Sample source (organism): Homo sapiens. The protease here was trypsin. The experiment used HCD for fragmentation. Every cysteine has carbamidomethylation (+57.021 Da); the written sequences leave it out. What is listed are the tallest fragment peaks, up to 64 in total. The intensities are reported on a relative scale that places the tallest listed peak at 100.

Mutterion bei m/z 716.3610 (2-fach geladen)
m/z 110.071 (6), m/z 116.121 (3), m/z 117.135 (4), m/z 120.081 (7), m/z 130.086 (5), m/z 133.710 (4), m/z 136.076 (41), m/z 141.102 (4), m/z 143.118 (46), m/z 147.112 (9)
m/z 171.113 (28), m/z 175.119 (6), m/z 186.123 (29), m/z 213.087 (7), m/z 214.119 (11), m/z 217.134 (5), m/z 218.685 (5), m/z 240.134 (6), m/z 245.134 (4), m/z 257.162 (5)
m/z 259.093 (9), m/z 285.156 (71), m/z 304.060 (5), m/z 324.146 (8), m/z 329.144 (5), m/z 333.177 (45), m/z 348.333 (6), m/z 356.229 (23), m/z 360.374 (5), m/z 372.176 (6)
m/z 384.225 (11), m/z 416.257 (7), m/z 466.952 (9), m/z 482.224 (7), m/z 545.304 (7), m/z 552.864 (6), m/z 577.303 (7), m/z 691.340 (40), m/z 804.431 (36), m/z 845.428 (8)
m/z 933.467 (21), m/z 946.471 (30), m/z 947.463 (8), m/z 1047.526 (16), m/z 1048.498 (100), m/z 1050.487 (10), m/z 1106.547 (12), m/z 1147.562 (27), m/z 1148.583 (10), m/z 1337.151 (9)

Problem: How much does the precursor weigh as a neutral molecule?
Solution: 1430.707 Da, obtained as 2 × (m/z − 1.00728).

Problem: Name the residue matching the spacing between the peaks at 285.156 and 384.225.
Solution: The separation is 99.069, consistent with valine (V) at residue mass 99.068.

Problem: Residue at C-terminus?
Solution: K (lysine).

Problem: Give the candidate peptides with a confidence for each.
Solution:
#1 GLNVDQ[Deamidated]LNMLGEK: very strong

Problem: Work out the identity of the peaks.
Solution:
147.112 y1
333.177 y3
577.303 y5
691.340 y6
804.431 y7
933.467 y8
1048.498 y9
1147.562 y10
171.113 b2
285.156 b3
384.225 b4
130.086 y1-NH3
482.224 b5-NH3
143.118 a2
257.162 a3
356.229 a4
186.123 int(NV-CO)
214.119 int(NV)
329.144 int(NVD)

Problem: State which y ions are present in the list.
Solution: y1, y3, y5, y6, y7, y8, y9 and y10.

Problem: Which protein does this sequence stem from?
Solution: Signal transducer and activator of transcription 1-alpha/beta (STAT1, P42224), residues 513 to 525.

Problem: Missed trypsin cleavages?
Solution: It has none.

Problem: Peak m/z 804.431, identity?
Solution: mz=804.431; ion=y7; description=the last 7 residues (LNMLGEK), charge 1+